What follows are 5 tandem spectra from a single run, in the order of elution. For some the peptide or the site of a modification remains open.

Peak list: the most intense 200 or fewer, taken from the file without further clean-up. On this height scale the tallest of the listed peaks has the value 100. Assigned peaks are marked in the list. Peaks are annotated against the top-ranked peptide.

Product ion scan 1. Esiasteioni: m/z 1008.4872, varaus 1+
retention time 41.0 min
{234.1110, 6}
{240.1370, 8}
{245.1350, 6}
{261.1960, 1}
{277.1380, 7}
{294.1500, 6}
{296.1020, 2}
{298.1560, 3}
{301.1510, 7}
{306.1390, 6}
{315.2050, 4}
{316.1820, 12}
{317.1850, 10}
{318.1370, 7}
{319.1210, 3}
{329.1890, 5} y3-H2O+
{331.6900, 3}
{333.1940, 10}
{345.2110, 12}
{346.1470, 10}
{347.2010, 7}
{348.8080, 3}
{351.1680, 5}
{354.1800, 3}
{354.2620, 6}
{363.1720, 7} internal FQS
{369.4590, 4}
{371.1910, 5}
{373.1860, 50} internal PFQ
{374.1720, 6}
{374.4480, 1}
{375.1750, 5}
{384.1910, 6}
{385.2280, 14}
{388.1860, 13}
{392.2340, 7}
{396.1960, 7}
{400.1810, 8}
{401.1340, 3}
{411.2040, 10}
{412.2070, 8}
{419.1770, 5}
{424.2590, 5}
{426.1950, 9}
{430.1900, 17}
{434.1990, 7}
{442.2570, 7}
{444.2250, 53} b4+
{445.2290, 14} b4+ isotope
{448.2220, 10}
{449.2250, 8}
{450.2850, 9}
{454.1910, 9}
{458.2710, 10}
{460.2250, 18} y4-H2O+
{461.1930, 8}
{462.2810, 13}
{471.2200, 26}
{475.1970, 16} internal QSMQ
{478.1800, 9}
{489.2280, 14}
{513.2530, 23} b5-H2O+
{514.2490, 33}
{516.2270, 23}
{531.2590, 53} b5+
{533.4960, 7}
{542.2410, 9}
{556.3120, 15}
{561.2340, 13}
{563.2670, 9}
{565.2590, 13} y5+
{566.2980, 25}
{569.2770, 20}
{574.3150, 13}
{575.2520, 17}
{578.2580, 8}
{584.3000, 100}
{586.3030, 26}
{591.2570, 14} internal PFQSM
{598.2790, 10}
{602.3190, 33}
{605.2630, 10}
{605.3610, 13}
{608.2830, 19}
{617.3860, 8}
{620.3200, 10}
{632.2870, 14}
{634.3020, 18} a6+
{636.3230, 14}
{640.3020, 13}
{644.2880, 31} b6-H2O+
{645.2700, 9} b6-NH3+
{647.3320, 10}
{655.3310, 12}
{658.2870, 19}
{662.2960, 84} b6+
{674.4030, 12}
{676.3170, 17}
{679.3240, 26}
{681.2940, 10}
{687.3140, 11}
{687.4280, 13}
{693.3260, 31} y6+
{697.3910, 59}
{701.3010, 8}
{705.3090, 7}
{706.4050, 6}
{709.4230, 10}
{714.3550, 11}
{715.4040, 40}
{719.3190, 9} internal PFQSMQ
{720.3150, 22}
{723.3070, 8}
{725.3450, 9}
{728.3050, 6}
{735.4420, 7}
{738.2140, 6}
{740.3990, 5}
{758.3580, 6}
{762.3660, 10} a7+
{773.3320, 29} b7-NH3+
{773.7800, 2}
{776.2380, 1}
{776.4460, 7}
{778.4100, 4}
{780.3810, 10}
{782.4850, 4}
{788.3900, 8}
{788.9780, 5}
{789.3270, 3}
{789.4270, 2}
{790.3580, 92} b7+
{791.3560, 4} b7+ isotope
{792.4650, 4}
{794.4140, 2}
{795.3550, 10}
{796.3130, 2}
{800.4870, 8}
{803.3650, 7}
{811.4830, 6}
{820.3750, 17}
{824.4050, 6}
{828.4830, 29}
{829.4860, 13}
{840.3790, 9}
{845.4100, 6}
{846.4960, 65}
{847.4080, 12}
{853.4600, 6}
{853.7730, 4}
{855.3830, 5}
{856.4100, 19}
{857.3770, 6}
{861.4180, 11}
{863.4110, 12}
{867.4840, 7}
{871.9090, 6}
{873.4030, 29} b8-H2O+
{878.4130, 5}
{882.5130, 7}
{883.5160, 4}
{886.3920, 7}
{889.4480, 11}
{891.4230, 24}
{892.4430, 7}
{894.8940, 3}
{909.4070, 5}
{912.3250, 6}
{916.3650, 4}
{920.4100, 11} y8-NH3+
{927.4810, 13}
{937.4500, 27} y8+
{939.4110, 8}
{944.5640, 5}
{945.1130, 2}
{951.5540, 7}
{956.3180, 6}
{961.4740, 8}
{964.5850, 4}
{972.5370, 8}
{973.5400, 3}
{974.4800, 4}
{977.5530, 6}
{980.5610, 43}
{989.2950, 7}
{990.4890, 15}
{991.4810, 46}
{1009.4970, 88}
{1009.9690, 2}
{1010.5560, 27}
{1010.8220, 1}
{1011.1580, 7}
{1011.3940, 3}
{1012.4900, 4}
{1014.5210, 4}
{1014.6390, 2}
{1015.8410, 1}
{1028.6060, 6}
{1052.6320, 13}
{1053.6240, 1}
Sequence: APFQSMQTV
Match probability: 0.98
Precursor mass error: +5.3 ppm

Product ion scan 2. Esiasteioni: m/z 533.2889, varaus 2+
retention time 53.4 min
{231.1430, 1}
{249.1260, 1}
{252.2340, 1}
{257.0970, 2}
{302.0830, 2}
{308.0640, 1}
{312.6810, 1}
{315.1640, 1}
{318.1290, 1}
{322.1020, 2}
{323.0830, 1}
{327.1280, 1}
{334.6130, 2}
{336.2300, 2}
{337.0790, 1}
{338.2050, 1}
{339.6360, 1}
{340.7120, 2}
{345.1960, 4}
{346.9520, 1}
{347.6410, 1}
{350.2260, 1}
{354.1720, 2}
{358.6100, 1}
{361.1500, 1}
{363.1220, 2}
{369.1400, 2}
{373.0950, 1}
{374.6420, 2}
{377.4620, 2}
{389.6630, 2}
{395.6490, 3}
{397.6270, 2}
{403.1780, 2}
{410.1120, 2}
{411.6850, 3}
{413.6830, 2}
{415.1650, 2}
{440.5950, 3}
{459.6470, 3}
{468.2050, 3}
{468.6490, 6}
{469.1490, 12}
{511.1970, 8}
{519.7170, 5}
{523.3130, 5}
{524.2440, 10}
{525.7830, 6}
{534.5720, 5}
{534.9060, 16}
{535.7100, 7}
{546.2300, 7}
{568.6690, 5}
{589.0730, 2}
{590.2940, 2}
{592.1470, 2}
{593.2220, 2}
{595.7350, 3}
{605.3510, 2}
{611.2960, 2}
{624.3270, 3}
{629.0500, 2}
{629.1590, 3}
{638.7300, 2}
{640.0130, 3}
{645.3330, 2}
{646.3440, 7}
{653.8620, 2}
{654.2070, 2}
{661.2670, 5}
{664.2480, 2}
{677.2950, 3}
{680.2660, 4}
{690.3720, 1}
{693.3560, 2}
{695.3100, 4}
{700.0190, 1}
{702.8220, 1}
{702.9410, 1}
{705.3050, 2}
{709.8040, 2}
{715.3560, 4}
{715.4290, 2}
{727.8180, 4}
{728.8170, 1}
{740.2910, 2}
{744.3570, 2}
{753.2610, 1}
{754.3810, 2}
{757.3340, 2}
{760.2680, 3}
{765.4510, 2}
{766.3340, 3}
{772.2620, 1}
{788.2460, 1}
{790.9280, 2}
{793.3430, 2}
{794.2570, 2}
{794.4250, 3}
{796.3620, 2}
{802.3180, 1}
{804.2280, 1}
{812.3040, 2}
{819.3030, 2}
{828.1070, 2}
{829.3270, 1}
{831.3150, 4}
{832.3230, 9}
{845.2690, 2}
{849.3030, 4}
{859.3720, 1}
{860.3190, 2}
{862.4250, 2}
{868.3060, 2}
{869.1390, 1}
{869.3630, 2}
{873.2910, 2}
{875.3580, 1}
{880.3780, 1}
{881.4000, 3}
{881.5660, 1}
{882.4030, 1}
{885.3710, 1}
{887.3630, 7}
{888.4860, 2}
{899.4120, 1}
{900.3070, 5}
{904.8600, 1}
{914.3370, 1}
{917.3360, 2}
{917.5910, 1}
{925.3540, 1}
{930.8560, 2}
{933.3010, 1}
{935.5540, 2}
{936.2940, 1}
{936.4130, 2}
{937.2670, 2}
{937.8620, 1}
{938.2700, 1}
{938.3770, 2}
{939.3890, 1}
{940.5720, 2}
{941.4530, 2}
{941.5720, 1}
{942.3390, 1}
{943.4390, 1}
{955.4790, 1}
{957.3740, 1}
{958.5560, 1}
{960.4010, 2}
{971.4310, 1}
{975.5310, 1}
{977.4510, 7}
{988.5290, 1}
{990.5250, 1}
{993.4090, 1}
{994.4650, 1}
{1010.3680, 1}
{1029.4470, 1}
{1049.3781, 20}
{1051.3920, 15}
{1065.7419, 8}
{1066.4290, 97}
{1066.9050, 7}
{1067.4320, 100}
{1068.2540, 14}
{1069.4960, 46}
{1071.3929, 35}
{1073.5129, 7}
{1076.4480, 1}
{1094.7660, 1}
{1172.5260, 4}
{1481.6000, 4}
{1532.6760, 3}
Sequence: unidentified

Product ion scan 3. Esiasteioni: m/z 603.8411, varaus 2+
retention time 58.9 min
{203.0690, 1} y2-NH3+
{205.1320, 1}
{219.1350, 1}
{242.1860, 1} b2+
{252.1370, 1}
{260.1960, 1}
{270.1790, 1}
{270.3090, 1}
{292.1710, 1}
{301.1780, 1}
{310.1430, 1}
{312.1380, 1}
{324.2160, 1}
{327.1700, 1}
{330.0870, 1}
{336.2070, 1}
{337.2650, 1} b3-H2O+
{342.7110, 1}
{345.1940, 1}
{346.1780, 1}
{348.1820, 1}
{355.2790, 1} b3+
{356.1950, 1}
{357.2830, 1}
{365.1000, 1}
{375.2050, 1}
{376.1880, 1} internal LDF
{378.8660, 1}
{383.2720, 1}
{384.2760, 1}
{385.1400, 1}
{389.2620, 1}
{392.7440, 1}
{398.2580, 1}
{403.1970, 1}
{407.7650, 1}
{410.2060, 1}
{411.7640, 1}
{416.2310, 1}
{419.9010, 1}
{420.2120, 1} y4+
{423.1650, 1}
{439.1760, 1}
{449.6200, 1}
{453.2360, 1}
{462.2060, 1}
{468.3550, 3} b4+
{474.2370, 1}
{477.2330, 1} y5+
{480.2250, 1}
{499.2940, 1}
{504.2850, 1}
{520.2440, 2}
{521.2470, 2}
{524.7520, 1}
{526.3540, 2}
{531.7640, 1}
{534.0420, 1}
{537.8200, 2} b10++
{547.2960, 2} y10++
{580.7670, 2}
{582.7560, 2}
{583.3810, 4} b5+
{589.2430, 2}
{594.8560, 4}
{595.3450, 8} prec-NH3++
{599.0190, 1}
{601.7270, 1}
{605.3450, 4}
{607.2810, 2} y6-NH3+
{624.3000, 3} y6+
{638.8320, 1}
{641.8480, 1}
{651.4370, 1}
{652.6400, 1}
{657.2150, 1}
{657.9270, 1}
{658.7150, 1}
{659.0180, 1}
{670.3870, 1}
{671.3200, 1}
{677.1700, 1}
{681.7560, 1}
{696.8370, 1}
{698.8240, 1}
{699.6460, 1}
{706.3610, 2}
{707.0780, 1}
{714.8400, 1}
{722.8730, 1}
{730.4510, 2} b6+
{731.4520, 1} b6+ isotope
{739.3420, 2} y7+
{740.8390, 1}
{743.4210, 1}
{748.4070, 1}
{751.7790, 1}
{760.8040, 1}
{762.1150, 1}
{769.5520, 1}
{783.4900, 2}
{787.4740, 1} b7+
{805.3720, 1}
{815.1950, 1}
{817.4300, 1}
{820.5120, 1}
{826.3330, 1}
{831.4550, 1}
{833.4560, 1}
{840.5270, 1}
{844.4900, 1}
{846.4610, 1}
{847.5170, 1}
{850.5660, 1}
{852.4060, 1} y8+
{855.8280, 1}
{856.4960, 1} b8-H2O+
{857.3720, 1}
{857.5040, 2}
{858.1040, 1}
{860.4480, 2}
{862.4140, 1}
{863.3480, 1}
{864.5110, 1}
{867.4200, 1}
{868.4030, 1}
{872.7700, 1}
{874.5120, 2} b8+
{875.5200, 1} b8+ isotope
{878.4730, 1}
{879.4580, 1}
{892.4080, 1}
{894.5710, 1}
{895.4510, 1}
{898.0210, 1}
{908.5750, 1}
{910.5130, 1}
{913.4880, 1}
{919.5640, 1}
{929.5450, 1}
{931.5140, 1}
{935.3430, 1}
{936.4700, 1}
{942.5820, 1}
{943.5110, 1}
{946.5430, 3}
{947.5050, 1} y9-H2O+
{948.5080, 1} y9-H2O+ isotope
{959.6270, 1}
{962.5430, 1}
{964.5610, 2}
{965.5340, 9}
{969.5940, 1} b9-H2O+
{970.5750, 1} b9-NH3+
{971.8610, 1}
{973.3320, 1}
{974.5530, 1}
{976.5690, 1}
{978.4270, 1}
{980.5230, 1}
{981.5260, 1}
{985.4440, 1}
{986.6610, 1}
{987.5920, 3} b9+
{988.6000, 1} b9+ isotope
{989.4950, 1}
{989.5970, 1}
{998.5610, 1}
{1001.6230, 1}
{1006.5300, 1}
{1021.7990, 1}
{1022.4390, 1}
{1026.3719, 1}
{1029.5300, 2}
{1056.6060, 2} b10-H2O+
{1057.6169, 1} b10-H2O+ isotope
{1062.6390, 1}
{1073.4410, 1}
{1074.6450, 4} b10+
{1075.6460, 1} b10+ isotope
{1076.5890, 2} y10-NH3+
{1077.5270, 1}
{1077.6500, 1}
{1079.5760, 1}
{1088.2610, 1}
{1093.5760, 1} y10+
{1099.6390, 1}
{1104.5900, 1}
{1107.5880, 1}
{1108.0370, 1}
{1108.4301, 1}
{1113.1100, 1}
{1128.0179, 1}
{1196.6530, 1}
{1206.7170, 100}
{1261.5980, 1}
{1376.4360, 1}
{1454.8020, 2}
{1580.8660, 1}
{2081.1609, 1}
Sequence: LKLLDFGSLSN
Match probability: 0.99
Precursor mass error: +1.7 ppm
Further peaks fit a co-eluting peptide: KLWELLYKL, charge 2, m/z 603.37; its peaks: 260.1960 -> y2+; 670.3870 -> b5+; 783.4900 -> b6+; 946.5430 -> b7+; 964.5610 -> y7+; 1077.6500 -> y8+

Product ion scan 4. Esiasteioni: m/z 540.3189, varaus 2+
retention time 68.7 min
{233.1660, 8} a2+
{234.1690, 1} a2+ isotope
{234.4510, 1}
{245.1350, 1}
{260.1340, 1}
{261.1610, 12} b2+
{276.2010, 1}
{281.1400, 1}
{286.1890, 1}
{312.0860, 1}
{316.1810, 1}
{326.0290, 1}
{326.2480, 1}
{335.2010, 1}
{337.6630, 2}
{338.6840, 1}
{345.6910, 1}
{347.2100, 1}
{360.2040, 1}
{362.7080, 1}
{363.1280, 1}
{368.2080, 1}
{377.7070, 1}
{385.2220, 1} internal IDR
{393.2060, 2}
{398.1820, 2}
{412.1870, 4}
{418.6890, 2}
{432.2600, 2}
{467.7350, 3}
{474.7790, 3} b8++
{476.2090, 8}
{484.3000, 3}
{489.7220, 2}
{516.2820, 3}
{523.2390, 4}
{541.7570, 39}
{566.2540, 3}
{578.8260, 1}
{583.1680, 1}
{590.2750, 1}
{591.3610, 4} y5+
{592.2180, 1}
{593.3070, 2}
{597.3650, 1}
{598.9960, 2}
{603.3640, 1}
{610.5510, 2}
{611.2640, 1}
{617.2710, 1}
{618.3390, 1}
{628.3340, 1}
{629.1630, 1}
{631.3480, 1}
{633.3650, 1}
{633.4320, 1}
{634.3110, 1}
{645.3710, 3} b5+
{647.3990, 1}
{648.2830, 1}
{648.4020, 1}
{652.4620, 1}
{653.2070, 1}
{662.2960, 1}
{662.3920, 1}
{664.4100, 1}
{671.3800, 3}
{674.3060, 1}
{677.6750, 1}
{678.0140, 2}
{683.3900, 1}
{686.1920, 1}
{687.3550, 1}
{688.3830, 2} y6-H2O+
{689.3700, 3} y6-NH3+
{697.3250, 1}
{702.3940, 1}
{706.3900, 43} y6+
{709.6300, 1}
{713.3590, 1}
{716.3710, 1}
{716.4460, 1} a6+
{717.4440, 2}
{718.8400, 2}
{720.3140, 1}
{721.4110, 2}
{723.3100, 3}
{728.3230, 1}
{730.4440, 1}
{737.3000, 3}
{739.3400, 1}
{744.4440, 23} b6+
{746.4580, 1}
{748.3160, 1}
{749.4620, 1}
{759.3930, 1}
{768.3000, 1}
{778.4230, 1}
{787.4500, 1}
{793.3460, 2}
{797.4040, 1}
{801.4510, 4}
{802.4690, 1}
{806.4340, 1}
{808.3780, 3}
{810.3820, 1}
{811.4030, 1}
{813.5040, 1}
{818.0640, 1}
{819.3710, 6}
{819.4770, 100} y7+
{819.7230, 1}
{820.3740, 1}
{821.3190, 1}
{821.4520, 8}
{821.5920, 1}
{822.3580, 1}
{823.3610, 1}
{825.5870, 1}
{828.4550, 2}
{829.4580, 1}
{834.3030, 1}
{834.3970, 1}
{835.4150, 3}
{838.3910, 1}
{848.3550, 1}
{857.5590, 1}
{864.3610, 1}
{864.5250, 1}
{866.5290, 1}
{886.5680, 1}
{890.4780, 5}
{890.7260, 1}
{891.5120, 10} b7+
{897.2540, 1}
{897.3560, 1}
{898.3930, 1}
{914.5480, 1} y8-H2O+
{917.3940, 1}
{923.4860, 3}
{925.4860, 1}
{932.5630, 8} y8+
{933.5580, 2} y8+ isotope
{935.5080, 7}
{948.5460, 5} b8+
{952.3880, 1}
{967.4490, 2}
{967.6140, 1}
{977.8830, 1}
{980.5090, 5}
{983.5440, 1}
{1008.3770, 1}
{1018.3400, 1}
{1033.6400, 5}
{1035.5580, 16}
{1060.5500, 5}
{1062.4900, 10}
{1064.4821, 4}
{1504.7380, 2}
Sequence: FLIDRVFGI
Match probability: 0.99
Precursor mass error: +5.3 ppm

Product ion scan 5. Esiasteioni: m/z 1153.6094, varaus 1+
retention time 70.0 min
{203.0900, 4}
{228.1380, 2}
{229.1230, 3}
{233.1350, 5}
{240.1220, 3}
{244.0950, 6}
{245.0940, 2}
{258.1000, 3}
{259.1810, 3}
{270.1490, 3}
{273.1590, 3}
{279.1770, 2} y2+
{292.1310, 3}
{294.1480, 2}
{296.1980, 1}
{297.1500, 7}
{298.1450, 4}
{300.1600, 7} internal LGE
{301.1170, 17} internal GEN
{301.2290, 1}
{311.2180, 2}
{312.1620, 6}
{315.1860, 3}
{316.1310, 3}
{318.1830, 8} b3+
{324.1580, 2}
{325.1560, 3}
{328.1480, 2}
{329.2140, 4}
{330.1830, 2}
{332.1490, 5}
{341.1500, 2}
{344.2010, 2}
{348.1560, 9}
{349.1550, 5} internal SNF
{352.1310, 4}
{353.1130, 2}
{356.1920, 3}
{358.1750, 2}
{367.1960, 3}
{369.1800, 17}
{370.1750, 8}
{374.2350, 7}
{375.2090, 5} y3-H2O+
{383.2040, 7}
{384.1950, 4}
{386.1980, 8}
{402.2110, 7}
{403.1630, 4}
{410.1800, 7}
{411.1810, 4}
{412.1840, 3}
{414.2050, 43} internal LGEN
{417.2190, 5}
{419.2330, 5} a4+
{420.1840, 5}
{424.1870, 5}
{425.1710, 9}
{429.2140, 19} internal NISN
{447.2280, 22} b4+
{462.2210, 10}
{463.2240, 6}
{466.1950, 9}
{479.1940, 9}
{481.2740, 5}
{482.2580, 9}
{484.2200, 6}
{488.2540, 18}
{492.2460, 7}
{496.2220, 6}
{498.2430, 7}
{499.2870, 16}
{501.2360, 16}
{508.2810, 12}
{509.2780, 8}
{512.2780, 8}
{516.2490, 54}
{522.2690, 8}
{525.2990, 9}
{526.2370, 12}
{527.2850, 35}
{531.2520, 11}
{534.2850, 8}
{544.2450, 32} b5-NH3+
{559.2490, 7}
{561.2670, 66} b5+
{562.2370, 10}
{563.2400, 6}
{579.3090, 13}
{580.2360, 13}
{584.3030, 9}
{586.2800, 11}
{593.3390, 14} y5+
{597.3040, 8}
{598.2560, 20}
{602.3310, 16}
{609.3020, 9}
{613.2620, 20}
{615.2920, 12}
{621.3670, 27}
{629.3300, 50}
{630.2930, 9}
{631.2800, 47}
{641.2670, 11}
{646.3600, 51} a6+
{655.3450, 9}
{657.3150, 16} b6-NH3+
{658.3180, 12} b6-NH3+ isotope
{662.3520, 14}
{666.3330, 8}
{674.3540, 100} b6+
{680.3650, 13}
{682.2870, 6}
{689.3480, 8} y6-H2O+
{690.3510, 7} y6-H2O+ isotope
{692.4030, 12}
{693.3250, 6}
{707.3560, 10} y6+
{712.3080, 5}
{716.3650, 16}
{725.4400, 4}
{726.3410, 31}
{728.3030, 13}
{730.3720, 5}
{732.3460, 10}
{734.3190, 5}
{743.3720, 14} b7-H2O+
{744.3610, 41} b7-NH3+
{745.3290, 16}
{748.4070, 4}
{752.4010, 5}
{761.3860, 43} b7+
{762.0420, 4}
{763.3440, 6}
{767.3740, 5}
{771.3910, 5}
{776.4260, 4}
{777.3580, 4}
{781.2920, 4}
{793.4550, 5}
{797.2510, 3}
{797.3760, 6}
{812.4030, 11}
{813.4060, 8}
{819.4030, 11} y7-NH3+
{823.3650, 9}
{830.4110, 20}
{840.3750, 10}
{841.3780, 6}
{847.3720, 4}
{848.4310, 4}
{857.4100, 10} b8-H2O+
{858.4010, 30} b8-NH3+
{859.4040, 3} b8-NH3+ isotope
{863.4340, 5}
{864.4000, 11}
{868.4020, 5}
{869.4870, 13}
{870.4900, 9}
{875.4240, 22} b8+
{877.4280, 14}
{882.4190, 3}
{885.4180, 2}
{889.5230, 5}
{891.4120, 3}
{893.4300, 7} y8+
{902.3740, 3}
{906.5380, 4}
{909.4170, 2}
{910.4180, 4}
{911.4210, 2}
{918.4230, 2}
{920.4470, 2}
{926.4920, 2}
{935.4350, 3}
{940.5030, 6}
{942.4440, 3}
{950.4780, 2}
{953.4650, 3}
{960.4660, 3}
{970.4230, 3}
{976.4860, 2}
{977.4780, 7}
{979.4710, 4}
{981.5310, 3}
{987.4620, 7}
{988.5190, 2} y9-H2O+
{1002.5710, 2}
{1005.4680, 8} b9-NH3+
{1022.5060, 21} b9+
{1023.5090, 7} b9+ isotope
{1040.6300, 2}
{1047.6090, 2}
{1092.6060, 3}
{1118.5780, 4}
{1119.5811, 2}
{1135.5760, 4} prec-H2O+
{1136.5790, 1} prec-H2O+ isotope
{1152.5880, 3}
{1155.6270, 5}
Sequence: FLGENISNFL
Match probability: 0.95
Precursor mass error: +17.9 ppm

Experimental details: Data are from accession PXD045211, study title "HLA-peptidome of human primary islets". The sample analysed here came from Homo sapiens. Note that the peptides were measured with no protease digestion. Acquisition was done on timsTOF SCP.